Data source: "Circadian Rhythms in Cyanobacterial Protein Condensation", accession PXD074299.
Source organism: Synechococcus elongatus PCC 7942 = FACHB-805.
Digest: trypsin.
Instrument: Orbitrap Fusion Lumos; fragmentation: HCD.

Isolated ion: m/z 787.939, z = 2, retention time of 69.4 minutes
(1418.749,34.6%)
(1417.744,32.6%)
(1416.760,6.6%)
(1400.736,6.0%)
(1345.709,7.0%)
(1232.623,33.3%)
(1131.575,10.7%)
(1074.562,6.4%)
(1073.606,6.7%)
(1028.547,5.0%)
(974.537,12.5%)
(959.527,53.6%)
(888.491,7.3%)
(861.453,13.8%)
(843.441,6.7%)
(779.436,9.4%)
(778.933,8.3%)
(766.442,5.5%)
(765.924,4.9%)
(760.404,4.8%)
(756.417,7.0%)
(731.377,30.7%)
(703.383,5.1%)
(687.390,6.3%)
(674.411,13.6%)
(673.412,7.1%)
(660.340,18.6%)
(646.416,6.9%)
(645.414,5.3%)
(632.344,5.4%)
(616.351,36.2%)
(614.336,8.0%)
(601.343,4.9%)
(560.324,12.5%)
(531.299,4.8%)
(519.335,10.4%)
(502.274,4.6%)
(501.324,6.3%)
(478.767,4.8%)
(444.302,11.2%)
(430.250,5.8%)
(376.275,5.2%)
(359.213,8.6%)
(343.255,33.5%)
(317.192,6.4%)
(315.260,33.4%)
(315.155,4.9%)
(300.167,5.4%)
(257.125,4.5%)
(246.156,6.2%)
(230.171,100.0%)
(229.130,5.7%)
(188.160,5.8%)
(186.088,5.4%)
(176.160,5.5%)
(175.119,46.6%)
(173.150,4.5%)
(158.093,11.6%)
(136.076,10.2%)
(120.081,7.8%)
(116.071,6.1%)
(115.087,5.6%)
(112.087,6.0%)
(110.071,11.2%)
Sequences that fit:
1. [TMT6plex]-ITGN[Deamidated]ASSIVANAAR - very strong
Theoretical neutral mass: 1573.8627 Da | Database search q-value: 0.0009 | Observed mass: 1573.863 Da | Residues whose order the peaks leave open: A10-N11
Fragment matches: [(112.09, "imm. R-NH3"), (158.09, "y(1)-NH3"), (175.12, "y(1)"), (186.09, "AN internal"), (229.13, "y(2)-NH3"), (230.17, "whole tag"), (246.16, "y(2)"), (257.13, "ANA internal"), (300.17, "y(3)-NH3"), (315.26, "a(1)"), (317.19, "y(3)"), (343.26, "b(1)"), (444.30, "b(2)"), (501.32, "b(3)"), (502.27, "y(5)"), (601.34, "y(6)"), (616.35, "b(4)"), (687.39, "b(5)"), (756.42, "b(6)-H2O"), (778.93, "precursor-H2O++"), (779.44, "precursor-H2O++ iso1"), (843.44, "b(7)-H2O"), (861.45, "b(7)"), (888.49, "y(9)"), (959.53, "y(10)"), (974.54, "b(8)"), (1073.61, "b(9)"), (1074.56, "y(11)"), (1131.58, "y(12)"), (1232.62, "y(13)")]